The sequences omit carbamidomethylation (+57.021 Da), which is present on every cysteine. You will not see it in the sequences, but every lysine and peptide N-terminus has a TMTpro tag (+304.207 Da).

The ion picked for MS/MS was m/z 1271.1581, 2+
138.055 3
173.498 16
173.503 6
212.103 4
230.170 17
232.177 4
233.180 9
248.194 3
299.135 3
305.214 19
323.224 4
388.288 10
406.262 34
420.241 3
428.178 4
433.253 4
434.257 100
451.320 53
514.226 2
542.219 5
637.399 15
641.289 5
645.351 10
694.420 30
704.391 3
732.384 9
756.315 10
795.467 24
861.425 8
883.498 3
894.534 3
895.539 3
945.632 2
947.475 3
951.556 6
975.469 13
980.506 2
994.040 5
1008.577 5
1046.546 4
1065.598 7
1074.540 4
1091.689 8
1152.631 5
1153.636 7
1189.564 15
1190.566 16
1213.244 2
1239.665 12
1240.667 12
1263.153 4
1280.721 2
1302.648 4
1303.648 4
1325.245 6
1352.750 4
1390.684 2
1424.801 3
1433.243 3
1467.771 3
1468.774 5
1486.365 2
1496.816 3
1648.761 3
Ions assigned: 212.10 (internal PN) | 299.14 (internal PNS) | 305.21 (intact tag) | 406.26 (a1) | 428.18 (internal PNSE) | 434.26 (b1) | 451.32 (y1) | 542.22 (internal PNSEN) | 637.40 (y2) | 641.29 (internal PNSENV) | 645.35 (b3) | 694.42 (y3) | 704.39 (a4) | 732.38 (b4) | 795.47 (y4) | 861.43 (b5) | 894.53 (y5) | 895.54 (y5 iso1) | 947.48 (a6) | 951.56 (y6) | 975.47 (b6) | 1008.58 (y7) | 1046.55 (a7) | 1065.60 (y8) | 1074.54 (b7) | 1152.63 (y9) | 1189.56 (b8) | 1190.57 (b8 iso1) | 1239.67 (y10) | 1240.67 (y10 iso1) | 1302.65 (b9) | 1303.65 (b9 iso1) | 1352.75 (y11) | 1467.77 (y12)
Best match: EPNSENVDISSGGGVTGWK
Est. probability: 0.99
Formula: C97[13C]14H175N25[15N]4O38
Calculated monoisotopic mass: 2540.3004 Da
Precursor error: +0.5 ppm
Bonds covered: 17 of 18
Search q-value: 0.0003
Order taken from the database: P2-N3

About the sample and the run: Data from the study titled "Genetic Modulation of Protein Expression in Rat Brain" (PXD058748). Sample organism: Rattus norvegicus. Conditions of this sample: material: whole brain. enzyme=trypsin. Setup: Orbitrap Fusion, HCD.